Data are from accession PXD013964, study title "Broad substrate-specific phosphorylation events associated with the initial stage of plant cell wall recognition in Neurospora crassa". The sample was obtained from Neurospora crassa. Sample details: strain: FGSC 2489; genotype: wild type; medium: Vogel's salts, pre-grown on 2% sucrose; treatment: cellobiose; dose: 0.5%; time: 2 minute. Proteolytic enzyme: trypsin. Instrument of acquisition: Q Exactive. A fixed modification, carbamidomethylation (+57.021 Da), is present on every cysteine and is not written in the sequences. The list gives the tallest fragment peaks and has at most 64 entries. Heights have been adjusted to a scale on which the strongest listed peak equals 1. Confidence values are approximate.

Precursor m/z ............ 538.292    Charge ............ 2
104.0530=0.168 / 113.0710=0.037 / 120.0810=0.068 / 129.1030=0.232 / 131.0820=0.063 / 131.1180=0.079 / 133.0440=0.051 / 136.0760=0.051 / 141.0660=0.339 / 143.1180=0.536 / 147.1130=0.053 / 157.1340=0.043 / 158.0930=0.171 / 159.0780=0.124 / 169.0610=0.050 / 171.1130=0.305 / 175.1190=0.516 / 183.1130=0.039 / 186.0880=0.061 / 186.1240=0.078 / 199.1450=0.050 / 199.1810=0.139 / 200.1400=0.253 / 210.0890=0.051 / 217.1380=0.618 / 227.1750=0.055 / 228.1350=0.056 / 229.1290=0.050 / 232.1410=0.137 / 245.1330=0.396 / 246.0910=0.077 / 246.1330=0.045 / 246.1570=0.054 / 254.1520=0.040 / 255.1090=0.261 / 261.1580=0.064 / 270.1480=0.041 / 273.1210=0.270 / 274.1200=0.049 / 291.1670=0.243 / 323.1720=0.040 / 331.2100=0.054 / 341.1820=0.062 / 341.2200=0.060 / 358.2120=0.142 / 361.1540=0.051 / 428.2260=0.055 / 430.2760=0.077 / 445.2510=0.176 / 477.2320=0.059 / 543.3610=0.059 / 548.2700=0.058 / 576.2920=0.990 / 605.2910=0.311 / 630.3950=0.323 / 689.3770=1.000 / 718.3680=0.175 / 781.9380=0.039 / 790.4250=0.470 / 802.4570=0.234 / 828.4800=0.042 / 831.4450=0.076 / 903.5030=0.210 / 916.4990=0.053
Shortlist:
* MLLLGAGESGK (prob. 95%)
Mods: none
Molecular formula: C46H82N12O15S
Theoretical neutral mass: 1074.5743 Da
Explained intensity: 24%
Bonds covered: 7 of 10
Observed mass: 1074.569 Da
Residues whose order the peaks leave open: M1-L2, G7-E8, S9-G10
Assigned peaks:
ion	m/z
y1	147.1130
y3	291.1670
y5	477.2320
y6	548.2700
y7	605.2910
y8	718.3680
b2	245.1330
b3	358.2120
y1-H2O	129.1030
y2-H2O	186.1240
a2	217.1380
internal GAG	186.0880
immonium M	104.0530
Likely interfering peptide: GTNLLMNVGR [z=2] - b2 159.0780, y1 175.1190, y2 232.1410, b3 273.1210, y3 331.2100, y4 445.2510, y5 576.2920, y6 689.3770, y7 802.4570, y8 916.4990